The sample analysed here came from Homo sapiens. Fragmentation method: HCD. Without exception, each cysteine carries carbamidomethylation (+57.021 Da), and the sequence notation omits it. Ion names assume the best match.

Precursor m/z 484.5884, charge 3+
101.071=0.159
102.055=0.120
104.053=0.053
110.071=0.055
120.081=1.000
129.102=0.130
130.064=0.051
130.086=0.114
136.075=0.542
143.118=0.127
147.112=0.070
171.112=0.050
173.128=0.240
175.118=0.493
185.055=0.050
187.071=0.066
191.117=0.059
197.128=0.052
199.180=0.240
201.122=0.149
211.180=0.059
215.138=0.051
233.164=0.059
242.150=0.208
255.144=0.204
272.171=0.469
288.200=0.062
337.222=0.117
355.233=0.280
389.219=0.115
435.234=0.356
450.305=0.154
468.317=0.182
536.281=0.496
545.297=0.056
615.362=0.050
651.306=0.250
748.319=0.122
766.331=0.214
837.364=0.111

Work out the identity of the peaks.
- a1, 101.071
- imm. F, 120.081
- imm. Y, 136.075
- y1, 175.118
- int AD, 187.071
- b2, 242.150
- y2-NH3, 255.144
- y2, 272.171
- b3-H2O, 337.222
- b3, 355.233
- y3, 435.234
- b4-H2O, 450.305
- b4, 468.317
- y4, 536.281
- y5, 651.306
- y6-H2O, 748.319
- y6, 766.331
- y7, 837.364

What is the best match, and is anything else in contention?
QLIIFADDTYPR
Est. probability: 99%

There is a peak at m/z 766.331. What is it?
m/z 766.331 is identified as y6, representing the last 6 residues (DDTYPR), charge 1+.

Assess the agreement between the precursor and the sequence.
theoretical_mz=484.5892; error=-1.6 ppm.

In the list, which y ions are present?
y1, y2, y3, y4, y5, y6 and y7.

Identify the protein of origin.
Splicing factor 3B subunit 3 (SF3B3, Q15393), residues 1020 to 1031.